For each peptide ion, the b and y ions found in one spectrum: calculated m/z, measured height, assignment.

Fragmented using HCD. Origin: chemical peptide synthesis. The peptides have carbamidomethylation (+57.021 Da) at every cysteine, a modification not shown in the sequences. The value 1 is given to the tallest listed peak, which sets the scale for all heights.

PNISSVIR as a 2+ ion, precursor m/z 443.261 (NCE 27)
175.119 0.090 (y1)
212.103 0.890 (b2)
281.171 0.020 (y5++)
288.203 0.050 (y2)
325.187 0.190 (b3)
387.271 0.070 (y3)
412.219 0.030 (b4)
474.303 0.360 (y4)
561.336 1.000 (y5)
674.420 0.790 (y6)
788.462 0.780 (y7)

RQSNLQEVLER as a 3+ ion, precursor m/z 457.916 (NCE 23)
175.119 0.080 (y1)
209.126 0.030 (y3++)
243.625 0.090 (b4++)
258.661 0.060 (y4++)
285.167 0.070 (b2)
300.167 0.320 (b5++)
304.162 0.170 (y2)
323.182 0.010 (y5++)
364.196 0.080 (b6++)
372.199 0.050 (b3)
387.211 0.060 (y6++)
417.246 0.540 (y3)
428.717 0.160 (b7++)
443.753 0.030 (y7++)
478.251 0.030 (b8++)
486.242 1.000 (b4)
516.314 0.490 (y4)
599.326 0.470 (b5)
645.357 0.910 (y5)
727.385 0.150 (b6)
773.415 0.210 (y6)
856.427 0.140 (b7)
955.496 0.020 (b8)

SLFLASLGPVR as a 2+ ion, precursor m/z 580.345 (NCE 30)
175.119 0.050 (y1)
201.123 0.330 (b2)
348.192 0.420 (b3)
371.240 0.110 (y3)
428.262 0.500 (y4)
461.276 0.070 (b4)
480.287 0.030 (y9++)
532.313 0.050 (b5)
541.346 0.170 (y5)
628.378 0.600 (y6)
699.415 1.000 (y7)
812.499 0.520 (y8)
959.567 0.340 (y9)

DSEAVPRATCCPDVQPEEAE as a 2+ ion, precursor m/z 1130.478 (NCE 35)
148.060 0.190 (y1)
203.066 0.080 (b2)
219.098 0.110 (y2)
332.109 0.260 (b3)
348.140 0.110 (y3)
403.146 0.460 (b4)
477.183 0.040 (y4)
502.214 0.090 (b5)
574.235 1.000 (y5)
702.294 0.040 (y6)
730.301 0.030 (b13++)
755.368 0.070 (b7)
779.835 0.020 (b14++)
826.405 0.040 (b8)
927.453 0.040 (b9)
1013.442 0.030 (y9)
1029.449 0.030 (y18++)
1087.484 0.060 (b10)
1247.514 0.100 (b11)
1344.567 0.030 (b12)
1459.594 0.250 (b13)
1558.662 0.040 (b14)
1686.721 0.030 (b15)

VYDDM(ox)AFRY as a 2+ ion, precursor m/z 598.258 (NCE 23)
182.081 0.110 (y1)
263.139 0.320 (b2)
338.182 0.140 (y2)
352.165 0.010 (y5++)
378.166 0.080 (b3)
467.192 0.020 (y7++)
485.251 0.110 (y3)
493.193 0.030 (b4)
548.724 0.250 (y8++)
556.288 0.110 (y4)
640.228 0.030 (b5)
703.323 0.080 (y5)
711.265 0.030 (b6)
818.350 0.180 (y6)
858.334 0.020 (b7)
933.377 1.000 (y7)
1096.440 0.200 (y8)

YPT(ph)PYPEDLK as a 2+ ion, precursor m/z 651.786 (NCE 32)
147.113 0.410 (y1)
260.197 0.640 (y2)
261.123 0.330 (b2)
375.224 0.100 (y3)
431.221 0.080 (y7++)
442.137 0.500 (b3)
539.190 0.050 (b4)
570.255 0.450 (y9++)
601.319 0.760 (y5)
702.253 0.090 (b5)
764.383 0.220 (y6)
861.435 1.000 (y7)
1042.449 0.070 (y8)
1043.376 0.200 (b8)

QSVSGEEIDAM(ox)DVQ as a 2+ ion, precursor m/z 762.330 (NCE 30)
147.076 1.000 (y1)
216.098 0.090 (b2)
246.145 0.150 (y2)
315.166 0.090 (b3)
361.172 0.040 (y3)
402.198 0.040 (b4)
459.220 0.020 (b5)
508.207 0.040 (y4)
588.262 0.050 (b6)
717.305 0.120 (b7)
830.389 0.100 (b8)
945.416 0.100 (b9)
1016.453 0.060 (b10)
1278.515 0.090 (b12)

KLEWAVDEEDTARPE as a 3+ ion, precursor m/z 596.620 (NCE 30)
148.060 0.680 (y1)
242.186 0.070 (b2)
245.113 0.490 (y2)
287.153 0.090 (y5++)
314.676 0.020 (b5++)
344.667 0.030 (y6++)
371.229 0.190 (b3)
401.214 0.320 (y3)
409.188 0.030 (y7++)
472.251 0.680 (y4)
486.245 0.080 (b8++)
550.767 0.020 (b9++)
557.308 0.170 (b4)
573.299 0.670 (y5)
628.345 0.630 (b5)
658.804 0.030 (b11++)
688.326 1.000 (y6)
727.414 0.440 (b6)
772.373 0.210 (b13++)
817.369 0.410 (y7)
820.899 0.320 (b14++)
842.441 0.420 (b7)
946.411 0.110 (y8)
971.483 0.280 (b8)
1061.438 0.140 (y9)
1100.526 0.050 (b9)
1215.553 0.040 (b10)

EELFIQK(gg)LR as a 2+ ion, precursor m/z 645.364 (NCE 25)
175.119 0.200 (y1)
259.092 0.400 (b2)
288.203 0.120 (y2)
372.177 0.300 (b3)
386.245 0.050 (y5++)
459.780 0.150 (y6++)
516.322 0.310 (y7++)
519.245 0.200 (b4)
530.341 0.540 (y3)
580.843 0.040 (y8++)
632.329 0.080 (b5)
658.399 1.000 (y4)
760.388 0.040 (b6)
771.484 0.820 (y5)
918.552 0.670 (y6)
1002.525 0.030 (b7)
1031.636 0.240 (y7)
1115.609 0.040 (b8)
1160.679 0.010 (y8)

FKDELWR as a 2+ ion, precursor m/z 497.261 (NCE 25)
175.119 0.050 (y1)
276.171 0.260 (b2)
361.198 0.060 (y2)
391.198 0.060 (b3)
423.727 0.430 (y6++)
474.282 0.080 (y3)
520.240 0.020 (b4)
603.325 0.140 (y4)
633.324 0.020 (b5)
718.352 1.000 (y5)
819.404 0.020 (b6)
846.447 0.050 (y6)

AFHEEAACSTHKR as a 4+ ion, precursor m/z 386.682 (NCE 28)
175.119 0.260 (y1)
220.640 0.060 (y3++)
263.466 0.010 (y6+++)
271.164 0.050 (y4++)
287.145 0.050 (y7+++)
303.214 0.110 (y2)
307.632 0.020 (b5++)
314.680 0.130 (y5++)
343.151 0.040 (b6++)
356.172 0.100 (b3)
394.695 0.580 (y6++)
430.214 0.490 (y7++)
440.273 0.160 (y3)
442.539 0.700 (y11+++)
465.732 0.280 (y8++)
485.214 0.050 (b4)
491.561 1.000 (y12+++)
530.254 0.140 (y9++)
541.320 0.140 (y4)
594.775 0.410 (y10++)
614.257 0.170 (b5)
628.353 0.300 (y5)
663.304 0.050 (y11++)
685.294 0.180 (b6)
756.331 0.040 (b7)
788.383 0.130 (y6)
859.420 0.040 (y7)
930.457 0.020 (y8)

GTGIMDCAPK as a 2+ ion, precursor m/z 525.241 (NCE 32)
147.113 0.070 (y1)
159.076 0.160 (b2)
216.098 0.040 (b3)
244.166 0.430 (y2)
315.203 0.080 (y3)
329.182 0.050 (b4)
361.154 0.100 (y6++)
417.696 0.020 (y7++)
475.233 0.200 (y4)
590.260 0.410 (y5)
721.301 1.000 (y6)
834.385 0.090 (y7)
891.406 0.400 (y8)

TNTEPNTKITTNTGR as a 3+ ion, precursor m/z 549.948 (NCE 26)
216.098 0.220 (b2)
317.146 0.050 (b3)
333.188 0.010 (y3)
445.756 0.010 (y8++)
446.188 0.030 (b4)
447.231 0.030 (y4)
496.280 0.020 (y9++)
548.279 0.090 (y5)
553.302 0.030 (y10++)
601.828 1.000 (y11++)
649.326 0.160 (y6)
666.349 0.130 (y12++)
716.873 0.660 (y13++)
762.410 0.090 (y7)
773.895 0.100 (y14++)
890.505 0.020 (y8)
991.553 0.020 (y9)
1202.649 0.020 (y11)